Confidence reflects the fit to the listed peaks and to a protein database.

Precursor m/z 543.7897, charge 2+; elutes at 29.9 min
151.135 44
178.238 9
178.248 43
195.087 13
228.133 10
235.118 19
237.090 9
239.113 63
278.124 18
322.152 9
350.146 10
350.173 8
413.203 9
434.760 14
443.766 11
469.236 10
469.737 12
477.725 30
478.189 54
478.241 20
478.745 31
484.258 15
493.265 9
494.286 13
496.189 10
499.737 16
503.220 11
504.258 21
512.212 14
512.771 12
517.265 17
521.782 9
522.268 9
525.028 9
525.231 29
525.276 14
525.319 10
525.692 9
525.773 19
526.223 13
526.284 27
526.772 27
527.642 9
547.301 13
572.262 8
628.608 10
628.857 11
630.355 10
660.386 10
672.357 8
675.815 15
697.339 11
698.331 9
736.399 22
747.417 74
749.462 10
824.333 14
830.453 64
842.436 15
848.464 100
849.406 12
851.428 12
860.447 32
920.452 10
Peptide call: THTSLMQRL
Certainty: near certain
Competing matches: none close
Theoretical neutral mass: 1085.5652 Da | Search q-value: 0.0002 | Protein match: E3 ubiquitin-protein ligase UBR5 (UBR5, O95071) | Protein's organism: Homo sapiens | Observed mass: 1085.565 Da
Peak labels:
151.135 44 unknown
178.238 9 unknown
178.248 43 unknown
195.087 13 unknown
228.133 10 unknown
235.118 19 unknown
237.090 9 unknown
239.113 63 b2
278.124 18 unknown
322.152 9 b3-H2O
350.146 10 unknown
350.173 8 unknown
413.203 9 unknown
434.760 14 unknown
443.766 11 unknown
469.236 10 b8-H2O 2+
469.737 12 unknown
477.725 30 unknown
478.189 54 unknown
478.241 20 b8 2+
478.745 31 unknown
484.258 15 y8-H2O 2+
493.265 9 y8 2+
494.286 13 unknown
496.189 10 unknown
499.737 16 unknown
503.220 11 unknown
504.258 21 unknown
512.212 14 unknown
512.771 12 unknown
517.265 17 unknown
521.782 9 unknown
522.268 9 b5-H2O
525.028 9 unknown
525.231 29 unknown
525.276 14 unknown
525.319 10 unknown
525.692 9 unknown
525.773 19 unknown
526.223 13 unknown
526.284 27 unknown
526.772 27 unknown
527.642 9 unknown
547.301 13 y4
572.262 8 unknown
628.608 10 unknown
628.857 11 unknown
630.355 10 unknown
660.386 10 y5
672.357 8 unknown
675.815 15 unknown
697.339 11 unknown
698.331 9 unknown
736.399 22 unknown
747.417 74 y6
749.462 10 unknown
824.333 14 unknown
830.453 64 y7-H2O
842.436 15 unknown
848.464 100 y7
849.406 12 unknown
851.428 12 unknown
860.447 32 unknown
920.452 10 unknown

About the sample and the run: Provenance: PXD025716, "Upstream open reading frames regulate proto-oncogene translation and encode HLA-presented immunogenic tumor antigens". Sample from Homo sapiens. Recorded for this sample: material: CD34-enriched hematopoietic progenitor cells from mobilized blood; clinical group: benign (no hematological malignancy); extract: HLA class I peptides (W6/32 immunoaffinity); method: nano-LC-MS/MS, Orbitrap Fusion Lumos, CID, positive. No protease was used to prepare these peptides. Precursors were fragmented using CID.